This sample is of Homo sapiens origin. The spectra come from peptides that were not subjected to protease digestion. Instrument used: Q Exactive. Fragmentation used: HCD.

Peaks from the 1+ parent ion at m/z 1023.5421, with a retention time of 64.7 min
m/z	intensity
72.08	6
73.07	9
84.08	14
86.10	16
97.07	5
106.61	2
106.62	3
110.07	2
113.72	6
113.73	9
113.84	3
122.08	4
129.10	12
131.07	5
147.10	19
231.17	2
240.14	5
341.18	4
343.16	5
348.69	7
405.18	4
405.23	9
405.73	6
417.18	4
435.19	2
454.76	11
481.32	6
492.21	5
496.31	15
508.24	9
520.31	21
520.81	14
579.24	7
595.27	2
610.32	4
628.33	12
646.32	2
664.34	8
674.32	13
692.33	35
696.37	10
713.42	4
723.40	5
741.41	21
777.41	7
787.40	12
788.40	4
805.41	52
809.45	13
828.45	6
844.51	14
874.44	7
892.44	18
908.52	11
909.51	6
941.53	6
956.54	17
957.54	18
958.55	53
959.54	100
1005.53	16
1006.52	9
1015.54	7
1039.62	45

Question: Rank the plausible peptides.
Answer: KEM(+15.99)SSIISL (firm)

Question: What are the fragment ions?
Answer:
  405.18 b3 +KEM(+15.99)
  492.21 b4 +S
  579.24 b5 +S
  692.33 b6 +I
  805.41 b7 +I
  892.44 b8 +S
  341.18 b3-CH4SO
  628.33 b6-CH4SO
  674.32 b6-H2O
  741.41 b7-CH4SO
  787.40 b7-H2O
  828.45 b8-CH4SO
  874.44 b8-H2O
  777.41 a7
  959.54 prec-CH4SO
  1005.53 prec-H2O
  1006.52 prec-NH3
  435.19 internal M(+15.99)SSI
  84.08 immonium K-NH3
  86.10 immonium L/I

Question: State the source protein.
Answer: Centromere protein F (CENPF, P49454), residues 956 to 964.

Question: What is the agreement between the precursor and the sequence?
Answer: Theoretical m/z = 1023.5391, thus error = +3.0 ppm.